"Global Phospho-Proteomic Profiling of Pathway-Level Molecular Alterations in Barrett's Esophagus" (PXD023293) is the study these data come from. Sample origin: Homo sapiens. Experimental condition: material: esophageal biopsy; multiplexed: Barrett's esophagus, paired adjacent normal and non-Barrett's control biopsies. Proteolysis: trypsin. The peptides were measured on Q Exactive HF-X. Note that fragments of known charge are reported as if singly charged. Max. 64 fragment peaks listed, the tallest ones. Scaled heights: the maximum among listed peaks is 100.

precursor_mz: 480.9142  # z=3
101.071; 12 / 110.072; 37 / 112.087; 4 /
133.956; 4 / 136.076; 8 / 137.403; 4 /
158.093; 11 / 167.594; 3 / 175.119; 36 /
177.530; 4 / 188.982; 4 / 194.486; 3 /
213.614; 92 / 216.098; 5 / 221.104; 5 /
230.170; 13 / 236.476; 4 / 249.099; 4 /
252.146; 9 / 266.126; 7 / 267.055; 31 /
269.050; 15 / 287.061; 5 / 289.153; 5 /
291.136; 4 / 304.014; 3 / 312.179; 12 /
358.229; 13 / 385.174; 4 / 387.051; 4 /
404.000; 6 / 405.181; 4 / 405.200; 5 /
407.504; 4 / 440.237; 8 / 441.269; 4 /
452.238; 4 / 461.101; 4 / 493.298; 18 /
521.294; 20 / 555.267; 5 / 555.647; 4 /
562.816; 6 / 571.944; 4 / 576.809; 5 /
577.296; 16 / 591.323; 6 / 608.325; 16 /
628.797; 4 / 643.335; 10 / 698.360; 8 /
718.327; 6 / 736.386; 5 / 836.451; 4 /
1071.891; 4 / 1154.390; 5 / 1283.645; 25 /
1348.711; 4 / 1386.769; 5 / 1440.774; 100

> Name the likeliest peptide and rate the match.
[+229.1629]-AGYSQQHQHR - high

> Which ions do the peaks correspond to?
y1 175.12, y2 312.18, y3 440.24, y4 577.30, y4^2 289.15, b2 358.23, b3 521.29, b4 608.33, b5 736.39, y1-NH3 158.09, a3 493.30, Imm-Q 101.07, Imm-H 110.07, Imm-R-NH3 112.09, Imm-Y 136.08, whole tag 230.17